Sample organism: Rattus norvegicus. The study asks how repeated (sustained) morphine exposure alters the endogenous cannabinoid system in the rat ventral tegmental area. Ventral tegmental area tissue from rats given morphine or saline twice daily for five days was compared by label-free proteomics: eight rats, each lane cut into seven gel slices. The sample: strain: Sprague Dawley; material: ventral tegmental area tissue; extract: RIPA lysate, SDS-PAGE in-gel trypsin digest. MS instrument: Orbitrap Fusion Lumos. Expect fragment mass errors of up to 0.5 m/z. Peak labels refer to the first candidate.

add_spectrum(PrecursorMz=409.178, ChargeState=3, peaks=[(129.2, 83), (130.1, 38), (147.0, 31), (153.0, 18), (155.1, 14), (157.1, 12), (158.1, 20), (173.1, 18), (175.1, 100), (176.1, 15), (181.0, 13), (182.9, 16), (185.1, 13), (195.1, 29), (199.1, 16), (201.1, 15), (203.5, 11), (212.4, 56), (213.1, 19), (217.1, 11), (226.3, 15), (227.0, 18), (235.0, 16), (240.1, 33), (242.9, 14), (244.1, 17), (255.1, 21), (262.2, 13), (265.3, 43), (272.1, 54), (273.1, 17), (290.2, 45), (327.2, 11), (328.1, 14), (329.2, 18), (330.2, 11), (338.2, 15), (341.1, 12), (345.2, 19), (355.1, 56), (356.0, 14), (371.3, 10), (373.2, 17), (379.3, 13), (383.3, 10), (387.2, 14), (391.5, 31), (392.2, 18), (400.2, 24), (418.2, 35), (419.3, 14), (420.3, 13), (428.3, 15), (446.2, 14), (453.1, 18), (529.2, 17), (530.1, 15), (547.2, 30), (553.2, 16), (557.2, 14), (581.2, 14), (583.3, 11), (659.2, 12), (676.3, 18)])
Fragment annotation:
175.1 → y1
290.2 → y2
418.2 → y3
676.3 → y5
387.2 → y6++
272.1 → b2
453.1 → b3
157.1 → y1-H2O
158.1 → y1-NH3
255.1 → b2-NH3
355.1 → b3-H3PO4
244.1 → a2
227.0 → b3++ or b4-H3PO4++
356.0 → b3-H3PO4 13C
ID: DRT(ph)PEEKDR - 99%
Chemical formula: C45H77N16O22P
Explained intensity: 31%
Taxon: Rattus norvegicus
Stretches of unproven order: D1-R2